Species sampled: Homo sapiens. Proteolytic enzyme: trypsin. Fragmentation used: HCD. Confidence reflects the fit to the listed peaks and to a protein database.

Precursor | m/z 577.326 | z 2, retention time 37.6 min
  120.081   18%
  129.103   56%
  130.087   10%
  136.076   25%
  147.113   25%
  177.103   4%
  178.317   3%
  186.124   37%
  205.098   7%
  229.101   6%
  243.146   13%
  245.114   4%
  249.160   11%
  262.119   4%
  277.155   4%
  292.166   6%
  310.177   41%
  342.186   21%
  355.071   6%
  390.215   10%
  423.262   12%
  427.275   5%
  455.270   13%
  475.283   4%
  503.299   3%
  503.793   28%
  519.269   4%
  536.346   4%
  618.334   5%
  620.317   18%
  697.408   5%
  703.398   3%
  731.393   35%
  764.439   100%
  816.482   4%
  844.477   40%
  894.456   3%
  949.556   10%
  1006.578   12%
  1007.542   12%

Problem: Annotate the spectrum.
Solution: 147.113 y1; 310.177 y2; 423.262 y3; 536.346 y4; 764.439 y6; 949.556 y8; 475.283 y8^2+; 1006.578 y9; 503.793 y9^2+; 205.098 b2; 262.119 b3; 390.215 b4; 731.393 b7; 844.477 b8; 1007.542 b9; 129.103 y1-18; 130.087 y1-17; 292.166 y2-18; 177.103 a2; 703.398 a7; 816.482 a8; 186.124 int(GK); 229.101 int(PM); 243.146 int(GGK); 249.160 int(IY-28); 277.155 int(IY); 342.186 int(PMI); 455.270 int(PMII); 618.334 int(PMIIY); 120.081 imm F; 136.076 imm Y

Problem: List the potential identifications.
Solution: FGGKPMIIYK 99%

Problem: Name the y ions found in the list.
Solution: y1, y2, y3, y4, y6, y8 and y9.

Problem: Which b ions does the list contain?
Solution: b2, b3, b4, b7, b8 and b9.

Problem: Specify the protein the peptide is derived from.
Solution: Gelsolin (GSN, P06396), residues 539 to 548.

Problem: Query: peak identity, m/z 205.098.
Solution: The signal at m/z 205.098 is annotated b2: the first 2 residues (FG), charge 1+.